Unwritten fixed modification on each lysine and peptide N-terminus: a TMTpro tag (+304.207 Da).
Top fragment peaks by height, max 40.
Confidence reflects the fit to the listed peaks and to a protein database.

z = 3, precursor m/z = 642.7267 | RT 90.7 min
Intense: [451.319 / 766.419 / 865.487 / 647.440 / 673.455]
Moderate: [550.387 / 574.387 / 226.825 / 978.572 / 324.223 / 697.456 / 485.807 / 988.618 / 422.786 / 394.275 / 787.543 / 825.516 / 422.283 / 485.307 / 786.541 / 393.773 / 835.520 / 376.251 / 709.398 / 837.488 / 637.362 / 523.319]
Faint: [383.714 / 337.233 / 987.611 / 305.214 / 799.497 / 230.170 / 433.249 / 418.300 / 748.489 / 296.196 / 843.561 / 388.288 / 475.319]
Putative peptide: AFWGVLISTPVK
Chance of being right: 0.99
Competing matches: none close
Theoretical neutral mass: 1925.1636 Da; Mass error: -2.7 ppm; Explained intensity: 56%; Bonds covered: 11 of 11; Source protein: MCP methyl chemotaxis protein (mcp, Q6MKA4); Position in protein: 295-306; Observed mass: 1925.158 Da
Explained peaks:
305.214: tag ion
324.223: y(3)(2+)
376.251: b(1)
451.319: y(1)
523.319: b(2)
550.387: y(2)
647.440: y(3)
709.398: b(3)
748.489: y(4)
766.419: b(4)
835.520: y(5)
837.488: a(5)
865.487: b(5)
978.572: b(6)

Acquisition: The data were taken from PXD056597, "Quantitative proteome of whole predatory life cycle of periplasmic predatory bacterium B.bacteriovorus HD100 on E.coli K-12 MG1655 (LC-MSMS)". The material is from Bdellovibrio bacteriovorus HD100. Cell pellets boiled in SDS/DTT, SP3 cleanup, trypsin digestion, TMTpro 18-plex labelling with pooled reference, high-pH reversed-phase prefractionation into 9 pools, nano-LC C18 DDA on Orbitrap with HCD. Sample conditions: strain: HD100 and K-12 MG1655; material: cell pellet; genotype: wild type; medium: Ca/HEPES buffer. Proteolysis: trypsin. Acquisition was done on Orbitrap Fusion Lumos.